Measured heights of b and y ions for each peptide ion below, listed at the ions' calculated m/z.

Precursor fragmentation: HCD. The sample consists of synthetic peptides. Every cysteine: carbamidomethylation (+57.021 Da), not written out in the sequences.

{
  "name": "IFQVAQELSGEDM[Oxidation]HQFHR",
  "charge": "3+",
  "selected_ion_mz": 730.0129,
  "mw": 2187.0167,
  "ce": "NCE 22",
  "mzs": [1037.974,964.439,900.410,850.876,816.425,815.357,751.328,686.807,630.265,586.749,559.324,488.287,389.218,261.160,175.119],
  "intensities": [15,93,80,100,6,29,18,12,14,7,10,10,32,28,3],
  "ann": ["y(17)++","y(16)++","y(15)++","y(14)++","b(7)","y(13)++","y(12)++","y(11)++","y(10)++","y(9)++","b(5)","b(4)","b(3)","b(2)","y(1)"]
}

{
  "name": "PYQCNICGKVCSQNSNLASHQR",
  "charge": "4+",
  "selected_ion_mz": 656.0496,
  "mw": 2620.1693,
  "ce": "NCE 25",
  "mzs": [955.901,923.426,843.410,842.046,825.433,798.342,787.692,776.340,745.005,711.390,701.318,663.255,615.953,610.781,598.306,562.609,527.268,456.736,413.220,389.182,303.178,261.123,175.119,147.417],
  "intensities": [37,13,22,49,23,28,75,26,34,17,22,17,13,21,100,17,62,21,15,17,17,39,12,22],
  "ann": ["b(16)++","y(16)++","y(15)++","y(21)+++","y(7)","b(13)++","y(20)+++","b(6)","y(19)+++","y(6)","y(12)++","b(5)","y(16)+++","b(10)++","y(5)","y(15)+++","y(4)","y(8)++","y(7)++","b(3)","y(2)","b(2)","y(1)","y(3)+++"]
}

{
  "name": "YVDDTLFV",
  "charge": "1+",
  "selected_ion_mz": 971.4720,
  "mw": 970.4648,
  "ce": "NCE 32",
  "mzs": [594.241,493.193,378.166,265.155,263.139],
  "intensities": [85,74,56,46,100],
  "ann": ["b(5)","b(4)","b(3)","y(2)","b(2)"]
}

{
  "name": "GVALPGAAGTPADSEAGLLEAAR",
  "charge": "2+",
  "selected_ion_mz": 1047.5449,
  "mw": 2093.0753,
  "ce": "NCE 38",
  "mzs": [1753.871,1528.760,1457.723,1299.654,1202.601,1131.564,1016.537,800.462,729.425,446.236,317.193,228.134,175.119,157.097],
  "intensities": [24,13,20,89,11,15,62,21,7,7,20,100,28,69],
  "ann": ["y(19)","y(16)","y(15)","y(13)","y(12)","y(11)","y(10)","y(8)","y(7)","y(4)","y(3)","b(3)","y(1)","b(2)"]
}

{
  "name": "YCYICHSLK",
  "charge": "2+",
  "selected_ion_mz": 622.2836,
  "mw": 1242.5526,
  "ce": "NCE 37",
  "mzs": [1080.496,984.370,920.466,897.338,757.403,644.318,600.249,540.752,487.165,484.288,460.737,379.205,347.229,324.101,322.663,260.197,147.113],
  "intensities": [20,1,59,1,54,75,1,11,14,49,1,1,41,100,2,12,34],
  "ann": ["y(8)","b(7)","y(7)","b(6)","y(6)","y(5)","b(4)","y(8)++","b(3)","y(4)","y(7)++","y(6)++","y(3)","b(2)","y(5)++","y(2)","y(1)"]
}